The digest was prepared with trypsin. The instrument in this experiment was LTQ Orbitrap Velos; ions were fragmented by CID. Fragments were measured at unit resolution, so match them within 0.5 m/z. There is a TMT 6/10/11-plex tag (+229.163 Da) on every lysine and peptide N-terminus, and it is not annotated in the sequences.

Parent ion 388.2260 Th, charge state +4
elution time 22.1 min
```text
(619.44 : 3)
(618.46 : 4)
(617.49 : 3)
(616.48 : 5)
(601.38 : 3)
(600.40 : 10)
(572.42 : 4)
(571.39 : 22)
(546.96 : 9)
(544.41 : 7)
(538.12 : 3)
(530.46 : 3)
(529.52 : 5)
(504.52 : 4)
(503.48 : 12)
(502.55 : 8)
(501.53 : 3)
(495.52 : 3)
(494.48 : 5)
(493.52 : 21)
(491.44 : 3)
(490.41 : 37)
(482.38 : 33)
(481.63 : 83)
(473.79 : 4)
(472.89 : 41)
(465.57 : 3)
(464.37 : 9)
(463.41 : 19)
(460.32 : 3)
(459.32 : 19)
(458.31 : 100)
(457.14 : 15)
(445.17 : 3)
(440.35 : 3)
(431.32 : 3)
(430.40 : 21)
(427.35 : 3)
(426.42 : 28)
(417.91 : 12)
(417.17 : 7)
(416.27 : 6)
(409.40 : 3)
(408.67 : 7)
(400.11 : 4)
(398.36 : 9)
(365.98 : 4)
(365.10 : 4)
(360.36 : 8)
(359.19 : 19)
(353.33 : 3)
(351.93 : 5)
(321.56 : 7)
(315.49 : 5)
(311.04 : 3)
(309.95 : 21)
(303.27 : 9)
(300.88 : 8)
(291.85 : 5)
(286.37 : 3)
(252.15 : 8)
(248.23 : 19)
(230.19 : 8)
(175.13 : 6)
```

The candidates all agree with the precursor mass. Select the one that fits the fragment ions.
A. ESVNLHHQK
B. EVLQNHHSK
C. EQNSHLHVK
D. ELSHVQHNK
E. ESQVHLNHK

B, EVLQNHHSK.

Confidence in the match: firm
Peaks accounted for: 458.31: b2, 490.41: y6^2+, 426.42: y5^2+, 571.39: b3, 430.40: a2, 459.32: b2 iso1, 463.41: y2, 600.40: y3, 546.96: y7^2+, 398.36: b5-18^2+ or y8^3+, 572.42: b3 iso1, 601.38: y3 iso1